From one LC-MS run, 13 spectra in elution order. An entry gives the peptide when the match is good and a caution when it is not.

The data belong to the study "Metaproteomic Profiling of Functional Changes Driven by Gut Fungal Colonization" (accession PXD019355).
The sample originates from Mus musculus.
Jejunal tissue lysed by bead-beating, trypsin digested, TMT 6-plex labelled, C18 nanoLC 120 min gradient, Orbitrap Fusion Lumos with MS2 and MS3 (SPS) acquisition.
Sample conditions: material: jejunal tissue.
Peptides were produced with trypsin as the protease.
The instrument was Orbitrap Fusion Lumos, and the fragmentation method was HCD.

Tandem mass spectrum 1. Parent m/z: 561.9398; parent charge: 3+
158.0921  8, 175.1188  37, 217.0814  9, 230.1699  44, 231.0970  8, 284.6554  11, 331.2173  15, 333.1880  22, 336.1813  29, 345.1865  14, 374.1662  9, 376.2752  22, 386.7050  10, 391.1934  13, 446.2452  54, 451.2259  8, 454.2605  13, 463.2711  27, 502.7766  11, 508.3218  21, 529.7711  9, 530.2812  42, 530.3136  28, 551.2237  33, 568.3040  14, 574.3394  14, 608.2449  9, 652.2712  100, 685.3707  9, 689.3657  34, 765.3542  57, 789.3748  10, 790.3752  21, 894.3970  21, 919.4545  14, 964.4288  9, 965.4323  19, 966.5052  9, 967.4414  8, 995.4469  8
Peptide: TDK[TMT6plex]DTEITC[Carbamidomethyl]SER 99%
Molecular formula: C64[13C]4H115N18[15N]O28S
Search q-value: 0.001
Identified fragments:
158.0921  8 y1-NH3, 175.1188  37 y1, 217.0814  9 b2, 230.1699  44 whole tag, 231.0970  8 TE internal, 284.6554  11 ?, 331.2173  15 ?, 333.1880  22 ?, 336.1813  29 b4-H2O 2+, 345.1865  14 b4 2+, 374.1662  9 y3-NH3, 376.2752  22 ?, 386.7050  10 b5-H2O 2+, 391.1934  13 y3, 446.2452  54 ?, 451.2259  8 b6-H2O 2+, 454.2605  13 ?, 463.2711  27 ?, 502.7766  11 ?, 508.3218  21 ?, 529.7711  9 ?, 530.2812  42 ?, 530.3136  28 ?, 551.2237  33 y4, 568.3040  14 ?, 574.3394  14 b3, 608.2449  9 ?, 652.2712  100 y5, 685.3707  9 ?, 689.3657  34 b4, 765.3542  57 y6, 789.3748  10 ?, 790.3752  21 ?, 894.3970  21 y7, 919.4545  14 b6, 964.4288  9 ?, 965.4323  19 ?, 966.5052  9 ?, 967.4414  8 ?, 995.4469  8 y8

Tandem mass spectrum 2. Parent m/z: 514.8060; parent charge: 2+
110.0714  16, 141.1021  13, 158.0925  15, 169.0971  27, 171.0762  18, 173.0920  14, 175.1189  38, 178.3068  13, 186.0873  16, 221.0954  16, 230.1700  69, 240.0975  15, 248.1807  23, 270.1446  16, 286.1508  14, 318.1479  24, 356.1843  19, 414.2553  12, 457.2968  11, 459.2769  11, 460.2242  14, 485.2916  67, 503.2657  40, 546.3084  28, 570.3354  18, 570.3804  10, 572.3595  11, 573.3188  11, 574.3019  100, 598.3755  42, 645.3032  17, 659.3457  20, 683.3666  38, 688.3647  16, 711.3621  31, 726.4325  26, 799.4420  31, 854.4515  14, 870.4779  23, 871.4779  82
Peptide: [TMT6plex]-PSAIQQR 98%
Molecular formula: C41[13C]4H78N13[15N]O13
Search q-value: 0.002
Identified fragments:
110.0714  16 ?, 141.1021  13 ?, 158.0925  15 y1-NH3, 169.0971  27 ?, 171.0762  18 ?, 173.0920  14 ?, 175.1189  38 y1, 178.3068  13 ?, 186.0873  16 ?, 221.0954  16 ?, 230.1700  69 whole tag, 240.0975  15 ?, 248.1807  23 ?, 270.1446  16 ?, 286.1508  14 y2-NH3, 318.1479  24 ?, 356.1843  19 ?, 414.2553  12 b2, 457.2968  11 a3, 459.2769  11 ?, 460.2242  14 ?, 485.2916  67 b3, 503.2657  40 ?, 546.3084  28 ?, 570.3354  18 ?, 570.3804  10 a4, 572.3595  11 ?, 573.3188  11 ?, 574.3019  100 ?, 598.3755  42 b4, 645.3032  17 ?, 659.3457  20 ?, 683.3666  38 ?, 688.3647  16 ?, 711.3621  31 ?, 726.4325  26 b5, 799.4420  31 ?, 854.4515  14 ?, 870.4779  23 ?, 871.4779  82 ?

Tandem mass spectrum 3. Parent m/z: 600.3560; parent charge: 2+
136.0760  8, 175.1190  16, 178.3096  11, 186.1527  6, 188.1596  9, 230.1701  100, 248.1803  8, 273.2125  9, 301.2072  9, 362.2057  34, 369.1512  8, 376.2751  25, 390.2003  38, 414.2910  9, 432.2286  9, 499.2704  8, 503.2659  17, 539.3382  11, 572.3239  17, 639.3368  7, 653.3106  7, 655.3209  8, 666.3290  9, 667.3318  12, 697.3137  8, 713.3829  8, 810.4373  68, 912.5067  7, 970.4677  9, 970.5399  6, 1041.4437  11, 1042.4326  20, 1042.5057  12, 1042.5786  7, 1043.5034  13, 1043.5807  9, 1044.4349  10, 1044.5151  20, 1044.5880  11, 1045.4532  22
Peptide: [TMT6plex]-ALVNGNNIR 65%; else something unlisted 35%
Identified fragments:
136.0760  8 ?, 175.1190  16 y1, 178.3096  11 ?, 186.1527  6 ?, 188.1596  9 ?, 230.1701  100 whole tag, 248.1803  8 ?, 273.2125  9 a1, 301.2072  9 b1, 362.2057  34 ?, 369.1512  8 ?, 376.2751  25 ?, 390.2003  38 ?, 414.2910  9 b2, 432.2286  9 ?, 499.2704  8 y4-NH3, 503.2659  17 ?, 539.3382  11 ?, 572.3239  17 ?, 639.3368  7 ?, 653.3106  7 ?, 655.3209  8 ?, 666.3290  9 ?, 667.3318  12 ?, 697.3137  8 ?, 713.3829  8 ?, 810.4373  68 ?, 912.5067  7 b7, 970.4677  9 ?, 970.5399  6 ?, 1041.4437  11 ?, 1042.4326  20 ?, 1042.5057  12 ?, 1042.5786  7 ?, 1043.5034  13 ?, 1043.5807  9 ?, 1044.4349  10 ?, 1044.5151  20 ?, 1044.5880  11 ?, 1045.4532  22 ?

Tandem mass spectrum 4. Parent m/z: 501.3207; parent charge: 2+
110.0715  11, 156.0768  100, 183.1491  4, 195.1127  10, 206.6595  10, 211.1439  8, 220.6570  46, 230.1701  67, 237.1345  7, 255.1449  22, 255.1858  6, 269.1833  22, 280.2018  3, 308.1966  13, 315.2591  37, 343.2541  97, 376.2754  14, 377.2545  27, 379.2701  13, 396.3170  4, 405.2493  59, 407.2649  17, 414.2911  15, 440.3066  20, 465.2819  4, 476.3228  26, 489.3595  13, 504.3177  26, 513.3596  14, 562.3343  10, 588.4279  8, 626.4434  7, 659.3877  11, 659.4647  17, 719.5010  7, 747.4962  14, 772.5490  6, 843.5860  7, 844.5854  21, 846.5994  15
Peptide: [TMT6plex]-IPPPLVH 98%
Molecular formula: C46[13C]4H81N10[15N]O10
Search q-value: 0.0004
Identified fragments:
110.0715  11 immonium H, 156.0768  100 y1, 183.1491  4 ?, 195.1127  10 ?, 206.6595  10 ?, 211.1439  8 ?, 220.6570  46 ?, 230.1701  67 whole tag, 237.1345  7 y2-H2O, 255.1449  22 y2, 255.1858  6 ?, 269.1833  22 ?, 280.2018  3 ?, 308.1966  13 PPL internal, 315.2591  37 a1, 343.2541  97 b1, 376.2754  14 ?, 377.2545  27 ?, 379.2701  13 ?, 396.3170  4 ?, 405.2493  59 PPPL internal, 407.2649  17 PPLV internal, 414.2911  15 ?, 440.3066  20 b2, 465.2819  4 y4, 476.3228  26 ?, 489.3595  13 ?, 504.3177  26 PPPLV internal, 513.3596  14 ?, 562.3343  10 y5, 588.4279  8 ?, 626.4434  7 ?, 659.3877  11 y6, 659.4647  17 ?, 719.5010  7 a5, 747.4962  14 b5, 772.5490  6 ?, 843.5860  7 ?, 844.5854  21 ?, 846.5994  15 ?

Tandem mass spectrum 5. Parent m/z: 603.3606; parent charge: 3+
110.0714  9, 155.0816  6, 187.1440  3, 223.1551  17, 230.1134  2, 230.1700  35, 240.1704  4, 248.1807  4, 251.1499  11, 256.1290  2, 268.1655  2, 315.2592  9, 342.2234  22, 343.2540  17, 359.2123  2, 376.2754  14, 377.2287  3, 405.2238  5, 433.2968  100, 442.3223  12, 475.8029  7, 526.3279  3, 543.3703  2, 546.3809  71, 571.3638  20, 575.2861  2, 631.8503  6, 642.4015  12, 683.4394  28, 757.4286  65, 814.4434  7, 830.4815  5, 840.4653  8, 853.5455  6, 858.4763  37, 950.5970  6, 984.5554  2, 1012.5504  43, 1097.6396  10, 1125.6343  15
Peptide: [TMT6plex]-IVEADTPGIHIGK[TMT6plex] 99%
Molecular formula: C76[13C]8H140N18[15N]2O23
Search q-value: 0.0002
Identified fragments:
110.0714  9 immonium H, 155.0816  6 PG internal, 187.1440  3 ?, 223.1551  17 IH-CO internal, 230.1134  2 ?, 230.1700  35 whole tag, 240.1704  4 ?, 248.1807  4 ?, 251.1499  11 IH internal, 256.1290  2 TPG internal, 268.1655  2 PGI internal, 315.2592  9 a1, 342.2234  22 y4 2+, 343.2540  17 b1, 359.2123  2 ?, 376.2754  14 y1, 377.2287  3 ?, 405.2238  5 PGIH internal, 433.2968  100 y2, 442.3223  12 b2, 475.8029  7 y7 2+, 526.3279  3 y8 2+, 543.3703  2 a3, 546.3809  71 y3, 571.3638  20 b3, 575.2861  2 ?, 631.8503  6 b10 2+, 642.4015  12 b4, 683.4394  28 y4, 757.4286  65 b5, 814.4434  7 ?, 830.4815  5 a6, 840.4653  8 b6-H2O, 853.5455  6 y6, 858.4763  37 b6, 950.5970  6 y7, 984.5554  2 a8, 1012.5504  43 b8, 1097.6396  10 a9, 1125.6343  15 b9

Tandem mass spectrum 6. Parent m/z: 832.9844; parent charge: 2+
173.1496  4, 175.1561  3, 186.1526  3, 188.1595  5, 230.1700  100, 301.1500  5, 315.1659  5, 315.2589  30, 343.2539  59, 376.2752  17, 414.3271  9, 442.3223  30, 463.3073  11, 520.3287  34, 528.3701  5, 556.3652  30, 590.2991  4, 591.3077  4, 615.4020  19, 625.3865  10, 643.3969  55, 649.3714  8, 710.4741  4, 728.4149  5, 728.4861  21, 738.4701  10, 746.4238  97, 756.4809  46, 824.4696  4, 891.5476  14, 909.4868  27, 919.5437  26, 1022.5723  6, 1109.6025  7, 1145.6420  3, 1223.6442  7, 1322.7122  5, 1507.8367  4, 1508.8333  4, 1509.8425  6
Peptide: [TMT6plex]-LVNSLYPEGSK[TMT6plex] 99%
Molecular formula: C70[13C]8H127N15[15N]2O22
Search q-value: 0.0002
Identified fragments:
173.1496  4 ?, 175.1561  3 ?, 186.1526  3 ?, 188.1595  5 ?, 230.1700  100 whole tag, 301.1500  5 VNS internal, 315.1659  5 NSL internal, 315.2589  30 a1, 343.2539  59 b1, 376.2752  17 y1, 414.3271  9 a2, 442.3223  30 b2, 463.3073  11 y2, 520.3287  34 y3, 528.3701  5 a3, 556.3652  30 b3, 590.2991  4 ?, 591.3077  4 ?, 615.4020  19 a4, 625.3865  10 b4-H2O, 643.3969  55 b4, 649.3714  8 y4, 710.4741  4 ?, 728.4149  5 y5-H2O, 728.4861  21 a5, 738.4701  10 b5-H2O, 746.4238  97 y5, 756.4809  46 b5, 824.4696  4 p-NH3 2+, 891.5476  14 a6, 909.4868  27 y6, 919.5437  26 b6, 1022.5723  6 y7, 1109.6025  7 y8, 1145.6420  3 b8, 1223.6442  7 y9, 1322.7122  5 y10, 1507.8367  4 ?, 1508.8333  4 ?, 1509.8425  6 ?

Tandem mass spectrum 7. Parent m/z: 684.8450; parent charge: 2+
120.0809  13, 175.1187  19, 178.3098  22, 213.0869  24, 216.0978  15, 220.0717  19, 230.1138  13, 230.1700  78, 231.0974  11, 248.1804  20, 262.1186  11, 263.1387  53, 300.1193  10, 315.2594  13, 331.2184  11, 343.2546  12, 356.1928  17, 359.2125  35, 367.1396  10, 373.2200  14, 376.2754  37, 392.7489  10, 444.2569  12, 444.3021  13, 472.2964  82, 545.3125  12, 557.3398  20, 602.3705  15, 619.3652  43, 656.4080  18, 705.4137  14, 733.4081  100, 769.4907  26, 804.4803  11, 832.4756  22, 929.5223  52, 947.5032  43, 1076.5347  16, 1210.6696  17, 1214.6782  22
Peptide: [TMT6plex]-EIFNVDSSQT 99%
Molecular formula: C56[13C]4H94N13[15N]O22
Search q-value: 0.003
Identified fragments:
120.0809  13 immonium F, 175.1187  19 ?, 178.3098  22 ?, 213.0869  24 ?, 216.0978  15 ?, 220.0717  19 ?, 230.1138  13 y2-H2O, 230.1700  78 whole tag, 231.0974  11 y2-NH3, 248.1804  20 ?, 262.1186  11 ?, 263.1387  53 ?, 300.1193  10 ?, 315.2594  13 ?, 331.2184  11 a1, 343.2546  12 ?, 356.1928  17 ?, 359.2125  35 b1, 367.1396  10 ?, 373.2200  14 ?, 376.2754  37 ?, 392.7489  10 ?, 444.2569  12 ?, 444.3021  13 a2, 472.2964  82 b2, 545.3125  12 ?, 557.3398  20 ?, 602.3705  15 ?, 619.3652  43 b3, 656.4080  18 ?, 705.4137  14 a4, 733.4081  100 b4, 769.4907  26 ?, 804.4803  11 a5, 832.4756  22 b5, 929.5223  52 ?, 947.5032  43 b6, 1076.5347  16 ?, 1210.6696  17 ?, 1214.6782  22 ?

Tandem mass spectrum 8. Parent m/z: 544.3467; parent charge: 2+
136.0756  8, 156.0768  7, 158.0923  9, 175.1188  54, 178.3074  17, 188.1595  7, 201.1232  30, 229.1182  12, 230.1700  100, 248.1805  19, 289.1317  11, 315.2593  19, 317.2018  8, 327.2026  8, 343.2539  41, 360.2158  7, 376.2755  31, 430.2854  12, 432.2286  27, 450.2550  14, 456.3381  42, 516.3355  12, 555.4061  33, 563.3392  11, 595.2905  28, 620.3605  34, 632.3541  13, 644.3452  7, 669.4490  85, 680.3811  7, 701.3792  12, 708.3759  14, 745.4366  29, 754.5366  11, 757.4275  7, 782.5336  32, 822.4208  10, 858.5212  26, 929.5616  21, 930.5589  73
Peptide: [TMT6plex]-LIVNLMR 98%
Molecular formula: C46[13C]4H91N12[15N]O11S
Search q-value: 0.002
Identified fragments:
136.0756  8 ?, 156.0768  7 ?, 158.0923  9 y1-NH3, 175.1188  54 y1, 178.3074  17 ?, 188.1595  7 ?, 201.1232  30 ?, 229.1182  12 ?, 230.1700  100 whole tag, 248.1805  19 ?, 289.1317  11 y2-NH3, 315.2593  19 a1, 317.2018  8 ?, 327.2026  8 IVN internal, 343.2539  41 b1, 360.2158  7 ?, 376.2755  31 ?, 430.2854  12 ?, 432.2286  27 ?, 450.2550  14 ?, 456.3381  42 b2, 516.3355  12 ?, 555.4061  33 b3, 563.3392  11 ?, 595.2905  28 ?, 620.3605  34 ?, 632.3541  13 y5, 644.3452  7 ?, 669.4490  85 b4, 680.3811  7 ?, 701.3792  12 ?, 708.3759  14 ?, 745.4366  29 y6, 754.5366  11 a5, 757.4275  7 ?, 782.5336  32 b5, 822.4208  10 ?, 858.5212  26 ?, 929.5616  21 ?, 930.5589  73 ?

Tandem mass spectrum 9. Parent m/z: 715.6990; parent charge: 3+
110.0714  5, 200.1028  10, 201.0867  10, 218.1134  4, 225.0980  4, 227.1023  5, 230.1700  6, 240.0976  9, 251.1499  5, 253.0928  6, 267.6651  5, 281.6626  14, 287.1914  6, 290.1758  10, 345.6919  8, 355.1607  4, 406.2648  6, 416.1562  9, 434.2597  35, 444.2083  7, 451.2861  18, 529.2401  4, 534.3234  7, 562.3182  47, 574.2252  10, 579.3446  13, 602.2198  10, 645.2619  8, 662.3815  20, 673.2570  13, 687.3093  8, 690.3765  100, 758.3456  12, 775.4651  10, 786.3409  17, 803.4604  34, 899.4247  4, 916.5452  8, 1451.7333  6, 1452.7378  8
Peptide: [TMT6plex]-GFQQILAGEYDHLPEQA 99%
Molecular formula: C94[13C]4H146N23[15N]O30
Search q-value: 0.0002
Identified fragments:
110.0714  5 immonium H, 200.1028  10 y2-H2O, 201.0867  10 y2-NH3, 218.1134  4 y2, 225.0980  4 DH-CO internal, 227.1023  5 PE internal, 230.1700  6 whole tag, 240.0976  9 ?, 251.1499  5 HL internal, 253.0928  6 DH internal, 267.6651  5 ?, 281.6626  14 ?, 287.1914  6 b1, 290.1758  10 ?, 345.6919  8 ?, 355.1607  4 PEQ internal, 406.2648  6 a2, 416.1562  9 YDH internal, 434.2597  35 b2, 444.2083  7 y4, 451.2861  18 ?, 529.2401  4 YDHL internal, 534.3234  7 a3, 562.3182  47 b3, 574.2252  10 ?, 579.3446  13 ?, 602.2198  10 ?, 645.2619  8 ?, 662.3815  20 a4, 673.2570  13 ?, 687.3093  8 ?, 690.3765  100 b4, 758.3456  12 ?, 775.4651  10 a5, 786.3409  17 ?, 803.4604  34 b5, 899.4247  4 ?, 916.5452  8 b6, 1451.7333  6 b11, 1452.7378  8 b11 M+1

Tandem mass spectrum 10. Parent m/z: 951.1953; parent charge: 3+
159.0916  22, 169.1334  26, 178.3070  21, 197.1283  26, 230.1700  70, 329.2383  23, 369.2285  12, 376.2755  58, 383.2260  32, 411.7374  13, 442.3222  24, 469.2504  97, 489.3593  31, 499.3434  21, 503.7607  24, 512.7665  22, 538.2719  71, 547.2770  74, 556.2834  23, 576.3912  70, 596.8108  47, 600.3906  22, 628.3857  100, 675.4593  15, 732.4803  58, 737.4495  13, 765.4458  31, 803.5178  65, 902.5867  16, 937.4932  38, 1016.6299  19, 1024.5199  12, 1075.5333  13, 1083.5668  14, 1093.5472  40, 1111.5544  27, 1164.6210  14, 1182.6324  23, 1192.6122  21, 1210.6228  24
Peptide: [TMT6plex]-VLGEHGDSSVPVWSGVNVAGVSLK[TMT6plex] 99%
Molecular formula: C122[13C]8H209N31[15N]2O38
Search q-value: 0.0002
Identified fragments:
159.0916  22 immonium W, 169.1334  26 VP-CO internal, 178.3070  21 ?, 197.1283  26 VP internal, 230.1700  70 whole tag, 329.2383  23 b1, 369.2285  12 ?, 376.2755  58 y1, 383.2260  32 b5 2+, 411.7374  13 b6 2+, 442.3222  24 b2, 469.2504  97 b7 2+, 489.3593  31 y2, 499.3434  21 b3, 503.7607  24 b8-H2O 2+, 512.7665  22 b8 2+, 538.2719  71 ?, 547.2770  74 b9-H2O 2+, 556.2834  23 b9 2+, 576.3912  70 y3, 596.8108  47 b10-H2O 2+, 600.3906  22 a4, 628.3857  100 b4, 675.4593  15 y4, 732.4803  58 y5, 737.4495  13 a5, 765.4458  31 b5, 803.5178  65 y6, 902.5867  16 y7, 937.4932  38 b7, 1016.6299  19 y8, 1024.5199  12 b8, 1075.5333  13 ?, 1083.5668  14 a9, 1093.5472  40 b9-H2O, 1111.5544  27 b9, 1164.6210  14 ?, 1182.6324  23 a10, 1192.6122  21 b10-H2O, 1210.6228  24 b10

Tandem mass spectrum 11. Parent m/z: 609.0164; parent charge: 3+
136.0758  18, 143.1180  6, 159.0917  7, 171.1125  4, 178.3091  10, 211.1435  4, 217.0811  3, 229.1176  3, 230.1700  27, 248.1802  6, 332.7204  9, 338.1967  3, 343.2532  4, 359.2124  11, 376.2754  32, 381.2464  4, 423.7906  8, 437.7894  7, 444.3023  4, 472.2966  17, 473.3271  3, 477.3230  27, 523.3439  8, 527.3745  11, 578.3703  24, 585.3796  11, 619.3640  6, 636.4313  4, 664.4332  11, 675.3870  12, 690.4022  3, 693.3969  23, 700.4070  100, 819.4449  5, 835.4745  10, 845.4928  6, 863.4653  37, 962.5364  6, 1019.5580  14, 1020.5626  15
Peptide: [TMT6plex]-ELLDYVGLDTTK[TMT6plex] 99%
Molecular formula: C77[13C]8H139N15[15N]2O26
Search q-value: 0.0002
Identified fragments:
136.0758  18 immonium Y, 143.1180  6 GL-CO internal, 159.0917  7 ?, 171.1125  4 GL internal, 178.3091  10 ?, 211.1435  4 ?, 217.0811  3 DT internal, 229.1176  3 LD internal, 230.1700  27 whole tag, 248.1802  6 ?, 332.7204  9 ?, 338.1967  3 y4-H2O 2+, 343.2532  4 ?, 359.2124  11 b1, 376.2754  32 y1, 381.2464  4 ?, 423.7906  8 ?, 437.7894  7 ?, 444.3023  4 a2, 472.2966  17 b2, 473.3271  3 ?, 477.3230  27 y2, 523.3439  8 ?, 527.3745  11 ?, 578.3703  24 y3, 585.3796  11 b3, 619.3640  6 ?, 636.4313  4 ?, 664.4332  11 ?, 675.3870  12 y4-H2O, 690.4022  3 ?, 693.3969  23 y4, 700.4070  100 b4, 819.4449  5 ?, 835.4745  10 a5, 845.4928  6 y6-H2O, 863.4653  37 b5, 962.5364  6 b6, 1019.5580  14 b7, 1020.5626  15 b7 M+1

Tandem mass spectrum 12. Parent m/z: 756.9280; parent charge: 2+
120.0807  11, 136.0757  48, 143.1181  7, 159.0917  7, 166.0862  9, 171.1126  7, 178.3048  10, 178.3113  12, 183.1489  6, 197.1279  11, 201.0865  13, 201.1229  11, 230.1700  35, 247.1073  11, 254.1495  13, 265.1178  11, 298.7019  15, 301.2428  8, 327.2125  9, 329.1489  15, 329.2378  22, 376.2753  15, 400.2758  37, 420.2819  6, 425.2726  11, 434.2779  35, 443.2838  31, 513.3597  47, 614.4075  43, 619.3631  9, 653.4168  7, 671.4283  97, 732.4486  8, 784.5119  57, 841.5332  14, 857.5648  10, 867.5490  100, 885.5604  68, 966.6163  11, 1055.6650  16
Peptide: [TMT6plex]-VALTGLTVAEYF 99%
Molecular formula: C69[13C]4H114N13[15N]O20
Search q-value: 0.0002
Identified fragments:
120.0807  11 immonium F, 136.0757  48 immonium Y, 143.1181  7 GL-CO internal, 159.0917  7 ?, 166.0862  9 y1, 171.1126  7 GL internal, 178.3048  10 ?, 178.3113  12 ?, 183.1489  6 ?, 197.1279  11 ?, 201.0865  13 AE internal, 201.1229  11 TV internal, 230.1700  35 whole tag, 247.1073  11 ?, 254.1495  13 ?, 265.1178  11 ?, 298.7019  15 ?, 301.2428  8 a1, 327.2125  9 ?, 329.1489  15 y2, 329.2378  22 b1, 376.2753  15 ?, 400.2758  37 b2, 420.2819  6 ?, 425.2726  11 ?, 434.2779  35 ?, 443.2838  31 ?, 513.3597  47 b3, 614.4075  43 b4, 619.3631  9 ?, 653.4168  7 b5-H2O, 671.4283  97 b5, 732.4486  8 ?, 784.5119  57 b6, 841.5332  14 ?, 857.5648  10 a7, 867.5490  100 b7-H2O, 885.5604  68 b7, 966.6163  11 b8-H2O, 1055.6650  16 b9

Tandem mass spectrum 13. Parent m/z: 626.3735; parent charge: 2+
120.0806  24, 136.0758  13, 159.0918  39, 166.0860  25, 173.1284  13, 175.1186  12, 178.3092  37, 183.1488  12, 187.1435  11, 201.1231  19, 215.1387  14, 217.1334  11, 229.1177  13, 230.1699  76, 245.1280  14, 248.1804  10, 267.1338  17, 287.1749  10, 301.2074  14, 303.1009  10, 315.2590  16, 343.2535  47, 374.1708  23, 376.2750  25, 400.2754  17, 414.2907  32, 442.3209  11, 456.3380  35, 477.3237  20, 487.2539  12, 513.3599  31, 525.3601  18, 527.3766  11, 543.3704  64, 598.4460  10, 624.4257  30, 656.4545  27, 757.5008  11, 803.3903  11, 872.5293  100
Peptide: [TMT6plex]-ILSITDLTF 99%
Molecular formula: C56[13C]4H99N10[15N]O17
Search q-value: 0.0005
Identified fragments:
120.0806  24 immonium F, 136.0758  13 ?, 159.0918  39 ?, 166.0860  25 y1, 173.1284  13 LS-CO internal, 175.1186  12 ?, 178.3092  37 ?, 183.1488  12 ?, 187.1435  11 IT-CO internal, 201.1231  19 LS internal, 215.1387  14 IT internal, 217.1334  11 ?, 229.1177  13 DL internal, 230.1699  76 whole tag, 245.1280  14 ?, 248.1804  10 ?, 267.1338  17 y2, 287.1749  10 ?, 301.2074  14 ?, 303.1009  10 ?, 315.2590  16 a1, 343.2535  47 b1, 374.1708  23 ?, 376.2750  25 ?, 400.2754  17 ?, 414.2907  32 ?, 442.3209  11 ?, 456.3380  35 b2, 477.3237  20 ?, 487.2539  12 ?, 513.3599  31 ?, 525.3601  18 b3-H2O, 527.3766  11 ?, 543.3704  64 b3, 598.4460  10 ?, 624.4257  30 ?, 656.4545  27 b4, 757.5008  11 b5, 803.3903  11 ?, 872.5293  100 b6